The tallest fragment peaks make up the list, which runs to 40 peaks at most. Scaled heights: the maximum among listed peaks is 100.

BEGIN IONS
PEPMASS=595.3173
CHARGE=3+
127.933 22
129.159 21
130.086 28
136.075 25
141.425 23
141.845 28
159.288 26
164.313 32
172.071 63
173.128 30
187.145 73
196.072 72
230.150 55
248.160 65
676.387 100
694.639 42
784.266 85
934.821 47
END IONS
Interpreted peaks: 248.160 y2 +TK; 676.387 y6; 172.071 b2 +NG; 130.086 y1-NH3; 230.150 y2-H2O
Call: NGGLGHMNITLLSDITK
ID confidence: weak
Neutral mass: 1782.930 Da

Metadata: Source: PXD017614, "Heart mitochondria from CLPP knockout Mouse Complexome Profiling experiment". Organism of origin: Mus musculus. Sample conditions: material: heart mitochondria; extract: digitonin, BN-PAGE gel slices. Digested with trypsin. MS/MS acquired on Q Exactive. Fragments with a clear isotope pattern were recalculated as singly charged ions.